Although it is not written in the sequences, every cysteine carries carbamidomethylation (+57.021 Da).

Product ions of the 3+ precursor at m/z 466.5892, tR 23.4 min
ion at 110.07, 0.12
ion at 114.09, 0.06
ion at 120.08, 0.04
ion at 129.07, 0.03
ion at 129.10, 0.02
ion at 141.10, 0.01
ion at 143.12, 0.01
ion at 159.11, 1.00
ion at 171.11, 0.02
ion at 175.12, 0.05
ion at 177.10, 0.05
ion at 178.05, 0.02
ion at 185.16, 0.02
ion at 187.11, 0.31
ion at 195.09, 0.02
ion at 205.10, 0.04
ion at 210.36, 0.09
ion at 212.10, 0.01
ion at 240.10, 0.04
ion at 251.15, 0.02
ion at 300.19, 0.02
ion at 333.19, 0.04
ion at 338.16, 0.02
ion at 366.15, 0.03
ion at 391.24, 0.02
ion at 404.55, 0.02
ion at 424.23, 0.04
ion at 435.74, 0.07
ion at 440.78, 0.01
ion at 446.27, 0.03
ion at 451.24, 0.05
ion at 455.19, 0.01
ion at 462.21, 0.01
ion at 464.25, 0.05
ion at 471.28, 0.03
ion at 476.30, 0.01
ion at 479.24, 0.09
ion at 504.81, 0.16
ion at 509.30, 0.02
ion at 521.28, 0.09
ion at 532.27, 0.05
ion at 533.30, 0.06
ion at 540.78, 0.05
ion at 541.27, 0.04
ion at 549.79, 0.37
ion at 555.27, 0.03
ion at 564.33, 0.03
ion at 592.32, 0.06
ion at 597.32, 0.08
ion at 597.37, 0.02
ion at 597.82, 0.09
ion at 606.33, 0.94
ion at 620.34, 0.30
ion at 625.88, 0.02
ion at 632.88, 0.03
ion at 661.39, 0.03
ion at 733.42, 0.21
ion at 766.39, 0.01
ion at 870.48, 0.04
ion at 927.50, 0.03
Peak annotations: 110.07 is Imm-H, 143.12 is internal LG-CO, 159.11 is a2, 171.11 is internal LG, 175.12 is y1, 187.11 is b2, 195.09 is internal GH, 251.15 is internal HL, 300.19 is b3, 333.19 is y3, 366.15 is internal GNGH, 404.55 is y12+++, 435.74 is y8++, 446.27 is y4, 464.25 is y9++, 521.28 is y10++, 533.30 is y5, 540.78 is y11-H2O++, 541.27 is y11-NH3++, 549.79 is y11++, 597.32 is y12-H2O++, 597.82 is y12-NH3++, 606.33 is y12++, 620.34 is y6, 733.42 is y7, 870.48 is y8, 927.50 is y9
Match: SVLGNGHLSSLGTR (99%)
PTMs: none; Molecular formula: C58H100N20O20; Precursor mass error: +2.5 ppm; Backbone bonds with an ion: 11 of 13; Source protein: Small ribosomal subunit protein uS5m (MRPS5, P82675); Organism: Homo sapiens

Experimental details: organism=Homo sapiens. The sample: strain: U2OS; material: cells; method: Q Exactive HF; fraction: F6. Protease used: trypsin. Precursor fragmentation: HCD.